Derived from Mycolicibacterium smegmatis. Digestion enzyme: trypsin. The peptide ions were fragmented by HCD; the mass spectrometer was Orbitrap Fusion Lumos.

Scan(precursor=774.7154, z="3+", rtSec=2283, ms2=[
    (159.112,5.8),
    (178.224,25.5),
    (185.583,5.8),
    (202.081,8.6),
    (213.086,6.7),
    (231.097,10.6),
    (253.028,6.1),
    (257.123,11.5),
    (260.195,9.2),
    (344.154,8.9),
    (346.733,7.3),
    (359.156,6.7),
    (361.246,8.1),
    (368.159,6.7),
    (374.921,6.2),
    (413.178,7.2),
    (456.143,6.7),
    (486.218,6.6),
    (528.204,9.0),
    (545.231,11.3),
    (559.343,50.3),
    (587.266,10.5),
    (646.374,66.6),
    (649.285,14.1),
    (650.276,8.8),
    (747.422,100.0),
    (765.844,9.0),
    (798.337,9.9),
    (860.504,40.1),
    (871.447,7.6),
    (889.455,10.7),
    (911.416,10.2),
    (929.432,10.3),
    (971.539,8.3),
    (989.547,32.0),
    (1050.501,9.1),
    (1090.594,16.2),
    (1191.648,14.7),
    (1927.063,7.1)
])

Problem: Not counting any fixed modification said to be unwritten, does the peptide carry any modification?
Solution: No modifications to list.

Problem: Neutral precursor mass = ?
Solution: With 1.00728 as the proton mass, (m/z − 1.00728) × 3 = 2321.124 Da.

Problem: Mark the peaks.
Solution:
| m/z | ion |
|---|---|
| 260.195 | y2 |
| 361.246 | y3 |
| 559.343 | y5 |
| 646.374 | y6 |
| 747.422 | y7 |
| 860.504 | y8 |
| 989.547 | y9 |
| 1090.594 | y10 |
| 1191.648 | y11 |
| 889.455 | y17^2 |
| 257.123 | b3 |
| 344.154 | b4 |
| 545.231 | b6 |
| 929.432 | b10 |
| 971.539 | y9-18 |
| 528.204 | b6-17 |
| 798.337 | b9-18 |
| 911.416 | b10-18 |
| 202.081 | internal NS |
| 213.086 | internal TE-18 |
| 231.097 | internal TE |
| 359.156 | internal SPSS |
| 587.266 | internal PSSLSD |

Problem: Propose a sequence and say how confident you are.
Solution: AANSNSPSSLSDTTELTSPTTLK 0.99

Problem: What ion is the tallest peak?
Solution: Peak m/z 747.422 -> y7: the last 7 residues (TSPTTLK), charge 1+.